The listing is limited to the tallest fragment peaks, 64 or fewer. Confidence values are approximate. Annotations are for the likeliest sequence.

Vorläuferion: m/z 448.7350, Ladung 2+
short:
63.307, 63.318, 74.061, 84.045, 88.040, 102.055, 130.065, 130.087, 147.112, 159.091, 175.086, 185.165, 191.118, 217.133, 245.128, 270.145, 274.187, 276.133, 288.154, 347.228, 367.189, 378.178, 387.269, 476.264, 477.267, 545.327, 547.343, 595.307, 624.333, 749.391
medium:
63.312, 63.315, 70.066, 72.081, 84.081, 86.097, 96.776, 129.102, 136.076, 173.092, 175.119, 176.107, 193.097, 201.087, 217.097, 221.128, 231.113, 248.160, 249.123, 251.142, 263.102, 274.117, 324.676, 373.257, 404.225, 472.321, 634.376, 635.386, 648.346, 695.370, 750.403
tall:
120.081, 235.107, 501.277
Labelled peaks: 175.12 y1, 404.23 y4, 501.28 y5, 251.14 y5^2, 648.35 y6, 324.68 y6^2, 749.39 y7, 249.12 b2, 231.11 b2-18, 378.18 b3-18, 221.13 a2, 173.09 int(TA), 217.13 int(FP-28), 245.13 int(FP), 270.15 int(PTA), 70.07 immonium P, 74.06 immonium T, 120.08 immonium F
Candidate: FTFPTAGR - very strong
Modifications: none | Chemical formula: C42H61N11O11 | Monoisotopic mass: 895.4552 Da | Termini: one end was not made by the enzyme | Order not shown by the fragments: T5-G7

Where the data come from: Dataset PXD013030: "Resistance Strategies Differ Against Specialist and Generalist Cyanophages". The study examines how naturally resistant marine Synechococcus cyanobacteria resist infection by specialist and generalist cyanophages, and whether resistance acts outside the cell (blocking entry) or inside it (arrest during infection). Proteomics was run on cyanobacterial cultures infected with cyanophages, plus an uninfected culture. Recorded for this sample: organism: Synechococcus; treatment: cyanophage infection. The protease here was trypsin. Mass spectrometer: Q Exactive. Fragmentation method: HCD.